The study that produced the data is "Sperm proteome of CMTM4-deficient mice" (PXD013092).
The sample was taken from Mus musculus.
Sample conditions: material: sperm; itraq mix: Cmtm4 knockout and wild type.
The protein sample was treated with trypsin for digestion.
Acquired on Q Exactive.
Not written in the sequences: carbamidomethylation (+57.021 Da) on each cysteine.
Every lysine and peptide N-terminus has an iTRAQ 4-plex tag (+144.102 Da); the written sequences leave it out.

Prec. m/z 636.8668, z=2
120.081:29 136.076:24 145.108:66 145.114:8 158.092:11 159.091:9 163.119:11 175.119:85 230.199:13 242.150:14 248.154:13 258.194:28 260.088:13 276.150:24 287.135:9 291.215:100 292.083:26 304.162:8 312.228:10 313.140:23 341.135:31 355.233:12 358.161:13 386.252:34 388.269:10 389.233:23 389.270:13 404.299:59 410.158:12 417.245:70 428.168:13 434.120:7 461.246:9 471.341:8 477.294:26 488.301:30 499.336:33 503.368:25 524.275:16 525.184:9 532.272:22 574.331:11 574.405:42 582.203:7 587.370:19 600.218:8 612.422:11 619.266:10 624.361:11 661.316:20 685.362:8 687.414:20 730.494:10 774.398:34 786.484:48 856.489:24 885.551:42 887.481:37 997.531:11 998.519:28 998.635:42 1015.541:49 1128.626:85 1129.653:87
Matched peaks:
  175.119 y1
  417.245 y3
  145.108 cleaved tag
  1015.541 y8
  887.481 y7
  774.398 y6
  386.252 b2
  499.336 b3
  998.519 y8-NH3
  258.194 b1
  856.489 b6
  532.272 y4
  661.316 y5
  230.199 a1
  358.161 int(LED)
  355.233 int(QLL)
  612.422 b4
  997.531 y8-H2O
  158.092 y1-NH3
  287.135 y2-NH3
  471.341 a3
  304.162 y2
Leading candidate: LQLLEDLER (very strong)
Cleavages seen: 8 of 8
Taxon: Mus musculus
Observed mass: 1271.719 Da